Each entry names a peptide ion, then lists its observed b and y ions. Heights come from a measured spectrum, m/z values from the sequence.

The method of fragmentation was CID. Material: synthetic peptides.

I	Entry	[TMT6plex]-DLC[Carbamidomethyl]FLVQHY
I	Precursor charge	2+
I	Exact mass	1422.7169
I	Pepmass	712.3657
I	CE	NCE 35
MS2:
- 273.637 (20) (y(4)++)
- 319.140 (290) (y(2)+)
- 345.197 (40) (b(1)+)
- 447.199 (50) (y(3)+)
- 458.281 (30) (b(2)+)
- 546.267 (60) (y(4)+)
- 618.312 (90) (b(3)+)
- 621.829 (570) (b(8)++)
- 659.351 (40) (y(5)+)
- 765.380 (240) (b(4)+)
- 806.420 (20) (y(6)+)
- 878.464 (550) (b(5)+)
- 966.450 (10) (y(7)+)
- 977.533 (720) (b(6)+)
- 1079.534 (30) (y(8)+)
- 1105.591 (1000) (b(7)+)

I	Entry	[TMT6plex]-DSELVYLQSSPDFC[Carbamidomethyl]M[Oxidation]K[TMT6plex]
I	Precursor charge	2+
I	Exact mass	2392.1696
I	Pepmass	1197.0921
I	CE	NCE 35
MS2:
- 345.197 (45) (b(1)+)
- 376.276 (60) (y(1)+)
- 432.229 (60) (b(2)+)
- 523.311 (45) (y(2)+)
- 561.272 (507) (b(3)+)
- 674.356 (642) (b(4)+)
- 683.342 (60) (y(3)+)
- 773.424 (1000) (b(5)+)
- 830.410 (373) (y(4)+)
- 936.488 (866) (b(6)+)
- 945.437 (30) (y(5)+)
- 981.481 (15) (y(14)++)
- 1024.997 (60) (y(15)++)
- 1042.490 (657) (y(6)+)
- 1049.572 (761) (b(7)+)
- 1129.522 (343) (y(7)+)
- 1177.630 (492) (b(8)+)
- 1216.554 (299) (y(8)+)
- 1264.662 (358) (b(9)+)
- 1344.613 (224) (y(9)+)
- 1351.694 (284) (b(10)+)
- 1448.747 (15) (b(11)+)
- 1457.697 (343) (y(10)+)
- 1563.774 (313) (b(12)+)
- 1620.760 (448) (y(11)+)
- 1710.842 (90) (b(13)+)
- 1719.828 (104) (y(12)+)
- 1832.912 (45) (y(13)+)
- 1870.873 (15) (b(14)+)
- 1961.955 (15) (y(14)+)

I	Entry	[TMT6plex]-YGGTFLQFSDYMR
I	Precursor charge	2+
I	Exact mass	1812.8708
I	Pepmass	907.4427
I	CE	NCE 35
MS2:
- 393.234 (147) (b(1)+)
- 450.255 (177) (b(2)+)
- 469.223 (765) (y(3)+)
- 507.276 (88) (b(3)+)
- 530.250 (29) (y(8)++)
- 584.250 (59) (y(4)+)
- 608.324 (206) (b(4)+)
- 654.308 (235) (y(10)++)
- 671.282 (323) (y(5)+)
- 711.330 (118) (y(12)++)
- 755.393 (559) (b(5)+)
- 818.350 (588) (y(6)+)
- 868.477 (500) (b(6)+)
- 946.409 (147) (y(7)+)
- 996.535 (529) (b(7)+)
- 1059.493 (206) (y(8)+)
- 1143.604 (147) (b(8)+)
- 1206.561 (118) (y(9)+)
- 1230.636 (118) (b(9)+)
- 1307.609 (59) (y(10)+)
- 1345.663 (1000) (b(10)+)
- 1364.630 (88) (y(11)+)
- 1421.652 (294) (y(12)+)
- 1508.726 (88) (b(11)+)
- 1639.766 (118) (b(12)+)

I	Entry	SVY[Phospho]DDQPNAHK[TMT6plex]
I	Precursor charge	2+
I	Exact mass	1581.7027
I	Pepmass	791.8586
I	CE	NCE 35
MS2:
- 376.276 (1000) (y(1)+)
- 398.237 (260) (y(5)++)
- 430.137 (160) (b(3)+)
- 462.267 (170) (y(6)++)
- 513.335 (800) (y(2)+)
- 519.780 (250) (y(7)++)
- 545.164 (240) (b(4)+)
- 577.294 (250) (y(8)++)
- 584.372 (450) (y(3)+)
- 604.224 (70) (b(10)++)
- 660.191 (670) (b(5)+)
- 698.415 (350) (y(4)+)
- 748.343 (290) (y(10)++)
- 795.467 (50) (y(5)+)
- 885.303 (50) (b(7)+)
- 923.526 (210) (y(6)+)
- 999.346 (30) (b(8)+)
- 1038.553 (130) (y(7)+)
- 1070.383 (40) (b(9)+)
- 1153.580 (60) (y(8)+)
- 1207.442 (110) (b(10)+)

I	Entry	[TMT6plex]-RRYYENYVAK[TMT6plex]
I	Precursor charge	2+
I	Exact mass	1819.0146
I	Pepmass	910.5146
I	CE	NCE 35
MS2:
- 376.276 (227) (y(1)+)
- 386.271 (80) (b(1)+)
- 447.313 (213) (y(2)+)
- 499.274 (27) (b(5)++)
- 542.372 (80) (b(2)+)
- 546.381 (107) (y(3)+)
- 556.296 (27) (b(6)++)
- 637.828 (67) (b(7)++)
- 687.362 (80) (b(8)++)
- 705.436 (40) (b(3)+)
- 709.445 (227) (y(4)+)
- 717.883 (93) (y(9)++)
- 722.880 (213) (b(9)++)
- 823.488 (1000) (y(5)+)
- 868.499 (173) (b(4)+)
- 952.530 (80) (y(6)+)
- 997.542 (320) (b(5)+)
- 1111.585 (133) (b(6)+)
- 1115.593 (120) (y(7)+)
- 1274.648 (40) (b(7)+)
- 1278.657 (240) (y(8)+)
- 1373.716 (80) (b(8)+)
- 1434.758 (147) (y(9)+)
- 1444.753 (147) (b(9)+)

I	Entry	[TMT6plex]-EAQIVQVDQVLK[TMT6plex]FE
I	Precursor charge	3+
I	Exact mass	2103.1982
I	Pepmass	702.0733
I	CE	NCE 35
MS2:
- 295.129 (60) (y(2)+)
- 326.697 (20) (y(3)++)
- 496.803 (10) (y(6)++)
- 554.316 (20) (y(7)++)
- 603.850 (1000) (y(8)++)
- 652.387 (290) (y(3)+)
- 667.880 (30) (y(9)++)
- 671.393 (140) (b(4)+)
- 765.471 (130) (y(4)+)
- 770.461 (40) (b(5)+)
- 864.539 (20) (y(5)+)
- 898.520 (40) (b(6)+)
- 905.546 (510) (b(12)++)
- 979.080 (10) (b(13)++)
- 997.588 (20) (b(7)+)

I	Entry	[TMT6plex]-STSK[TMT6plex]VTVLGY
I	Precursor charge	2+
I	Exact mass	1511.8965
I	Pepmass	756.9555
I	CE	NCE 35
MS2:
- 317.202 (20) (b(1)+)
- 418.250 (40) (b(2)+)
- 481.308 (170) (b(5)++)
- 531.832 (680) (b(6)++)
- 581.366 (1000) (b(7)++)
- 637.908 (700) (b(8)++)
- 666.419 (550) (b(9)++)
- 862.540 (30) (b(4)+)
- 961.608 (40) (b(5)+)
- 1008.629 (20) (y(7)+)
- 1062.656 (30) (b(6)+)
- 1095.661 (20) (y(8)+)
- 1161.724 (30) (b(7)+)
- 1196.709 (30) (y(9)+)

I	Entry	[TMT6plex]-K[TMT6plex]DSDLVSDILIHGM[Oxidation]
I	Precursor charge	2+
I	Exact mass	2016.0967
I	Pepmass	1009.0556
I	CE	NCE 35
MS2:
- 360.134 (109) (y(3)+)
- 407.710 (16) (y(7)++)
- 473.218 (62) (y(4)+)
- 586.302 (47) (y(5)+)
- 587.428 (109) (b(1)+)
- 658.332 (47) (y(12)++)
- 659.866 (188) (b(8)++)
- 699.386 (94) (y(6)+)
- 702.455 (188) (b(2)+)
- 715.845 (312) (y(13)++)
- 772.950 (1000) (b(10)++)
- 789.487 (31) (b(3)+)
- 814.413 (78) (y(7)+)
- 829.492 (531) (b(11)++)
- 898.022 (281) (b(12)++)
- 901.445 (78) (y(8)+)
- 904.514 (266) (b(4)+)
- 926.533 (484) (b(13)++)
- 1017.598 (47) (b(5)+)
- 1113.597 (78) (y(10)+)
- 1116.667 (94) (b(6)+)
- 1203.698 (78) (b(7)+)
- 1228.624 (16) (y(11)+)
- 1315.656 (78) (y(12)+)
- 1318.725 (281) (b(8)+)
- 1430.683 (16) (y(13)+)
- 1431.810 (141) (b(9)+)
- 1544.894 (188) (b(10)+)
- 1657.978 (391) (b(11)+)

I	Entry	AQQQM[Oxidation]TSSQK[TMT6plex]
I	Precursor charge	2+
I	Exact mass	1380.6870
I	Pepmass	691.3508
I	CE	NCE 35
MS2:
- 328.162 (40) (b(3)+)
- 376.276 (430) (y(1)+)
- 456.220 (130) (b(4)+)
- 463.744 (80) (y(6)++)
- 504.334 (160) (y(2)+)
- 591.366 (1000) (y(3)+)
- 603.255 (180) (b(5)+)
- 655.832 (50) (y(9)++)
- 678.398 (370) (y(4)+)
- 779.446 (500) (y(5)+)
- 791.335 (100) (b(7)+)
- 878.367 (100) (b(8)+)
- 926.481 (350) (y(6)+)
- 1006.426 (180) (b(9)+)
- 1054.540 (260) (y(7)+)
- 1182.599 (90) (y(8)+)

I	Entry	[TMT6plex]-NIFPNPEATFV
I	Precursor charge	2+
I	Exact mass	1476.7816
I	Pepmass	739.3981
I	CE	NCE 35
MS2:
- 265.155 (167) (y(2)+)
- 457.297 (833) (b(2)+)
- 604.366 (1000) (b(3)+)
- 663.335 (500) (y(6)+)
- 815.461 (500) (b(5)+)
- 874.430 (833) (y(8)+)
- 1021.499 (833) (y(9)+)
- 1041.557 (167) (b(7)+)
- 1112.594 (500) (b(8)+)
- 1134.583 (333) (y(10)+)
- 1213.641 (667) (b(9)+)

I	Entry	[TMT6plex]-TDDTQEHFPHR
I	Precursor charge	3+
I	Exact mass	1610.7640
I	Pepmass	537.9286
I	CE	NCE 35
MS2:
- 175.119 (256) (y(1)+)
- 312.178 (49) (y(2)+)
- 331.218 (61) (b(1)+)
- 347.183 (268) (y(5)++)
- 409.231 (1000) (y(3)+)
- 411.704 (98) (y(6)++)
- 446.245 (232) (b(2)+)
- 475.733 (159) (y(7)++)
- 526.257 (695) (y(8)++)
- 556.299 (512) (y(4)+)
- 561.272 (939) (b(3)+)
- 583.771 (171) (y(9)++)
- 602.278 (598) (b(8)++)
- 650.804 (24) (b(9)++)
- 662.319 (110) (b(4)+)
- 693.358 (281) (y(5)+)
- 719.333 (598) (b(10)++)
- 790.378 (171) (b(5)+)
- 822.401 (73) (y(6)+)
- 919.421 (439) (b(6)+)
- 1056.479 (37) (b(7)+)
- 1203.548 (24) (b(8)+)

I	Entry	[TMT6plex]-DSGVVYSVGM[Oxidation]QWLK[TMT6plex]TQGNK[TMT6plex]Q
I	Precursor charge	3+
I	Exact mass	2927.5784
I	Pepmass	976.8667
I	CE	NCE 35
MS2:
- 345.197 (200) (b(1)+)
- 489.251 (200) (b(3)+)
- 588.319 (600) (b(4)+)
- 631.385 (200) (y(7)++)
- 675.399 (400) (y(4)+)
- 687.387 (800) (b(5)+)
- 780.967 (400) (y(9)++)
- 803.457 (400) (y(5)+)
- 844.996 (400) (y(10)++)
- 850.451 (400) (b(6)+)
- 904.505 (1000) (y(6)+)
- 918.514 (400) (y(11)++)
- 937.483 (600) (b(7)+)
- 947.024 (400) (y(12)++)
- 1013.048 (600) (b(14)++)
- 1036.551 (200) (b(8)+)
- 1040.075 (400) (y(14)++)
- 1093.573 (200) (b(9)+)
- 1121.606 (600) (y(15)++)
- 1127.601 (400) (b(16)++)
- 1171.141 (400) (y(16)++)
- 1220.675 (200) (y(17)++)
- 1249.186 (400) (y(18)++)
- 1261.763 (400) (y(7)+)
- 1292.702 (400) (y(19)++)